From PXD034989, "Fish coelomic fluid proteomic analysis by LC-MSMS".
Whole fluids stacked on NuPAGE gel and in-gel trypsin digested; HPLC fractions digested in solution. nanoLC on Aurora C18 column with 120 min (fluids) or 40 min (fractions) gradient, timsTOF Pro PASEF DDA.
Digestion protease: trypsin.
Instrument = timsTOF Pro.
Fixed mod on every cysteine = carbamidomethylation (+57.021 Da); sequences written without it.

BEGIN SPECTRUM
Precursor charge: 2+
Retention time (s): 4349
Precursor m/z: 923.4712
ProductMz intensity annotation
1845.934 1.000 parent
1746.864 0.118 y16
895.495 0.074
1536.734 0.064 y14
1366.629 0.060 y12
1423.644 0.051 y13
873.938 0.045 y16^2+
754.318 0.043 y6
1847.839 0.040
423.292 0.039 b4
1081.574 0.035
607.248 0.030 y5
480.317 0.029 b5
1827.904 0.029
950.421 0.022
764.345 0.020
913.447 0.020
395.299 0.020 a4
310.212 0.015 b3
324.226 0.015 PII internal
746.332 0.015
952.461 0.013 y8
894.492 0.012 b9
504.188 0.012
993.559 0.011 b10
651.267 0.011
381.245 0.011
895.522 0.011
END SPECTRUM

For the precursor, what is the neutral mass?
Subtract 1.00728 from the m/z and multiply the result by 2: 1844.928 Da.

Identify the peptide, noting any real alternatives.
VPIIGPTTDVVFNECGK
Chance of being right: 0.99

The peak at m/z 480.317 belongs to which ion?
The ion b5 accounts for m/z 480.317: the first 5 residues (VPIIG), charge 1+.

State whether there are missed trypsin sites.
No.

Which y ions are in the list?
y5, y6, y8, y12, y13, y14 and y16.